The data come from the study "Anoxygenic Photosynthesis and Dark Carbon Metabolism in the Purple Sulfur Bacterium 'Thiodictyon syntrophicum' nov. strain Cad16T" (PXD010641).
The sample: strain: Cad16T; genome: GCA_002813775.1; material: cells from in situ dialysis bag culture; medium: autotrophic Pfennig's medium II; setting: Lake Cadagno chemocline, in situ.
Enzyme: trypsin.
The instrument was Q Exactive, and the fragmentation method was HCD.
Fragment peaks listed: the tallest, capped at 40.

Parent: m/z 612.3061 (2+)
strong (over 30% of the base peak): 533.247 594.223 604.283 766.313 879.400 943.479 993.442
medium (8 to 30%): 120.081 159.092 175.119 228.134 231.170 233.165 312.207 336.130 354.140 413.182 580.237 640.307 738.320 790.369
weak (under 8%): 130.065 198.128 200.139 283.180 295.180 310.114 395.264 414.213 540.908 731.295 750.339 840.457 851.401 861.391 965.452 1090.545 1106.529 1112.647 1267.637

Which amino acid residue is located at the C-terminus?
It is valine (V).

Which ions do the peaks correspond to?
y(2) (231.170), b(3) (354.140), b(5) (580.237), b(6) (766.313), b(7) (879.400), b(8) (993.442), b(9) (1106.529), b(3)-H2O (336.130), b(7)-H2O (861.391), a(6) (738.320), a(7) (851.401), a(8) (965.452), LN-CO internal (200.139), LN internal (228.134), PEW internal (413.182), WLN internal (414.213), PEWLN internal (640.307), Imm-W (159.092)

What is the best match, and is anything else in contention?
DTHPEWLNLV [very high, 99%]

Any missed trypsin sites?
It has none.

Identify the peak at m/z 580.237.
The m/z 580.237 peak is b(5), meaning the first 5 residues (DTHPE), charge 1+.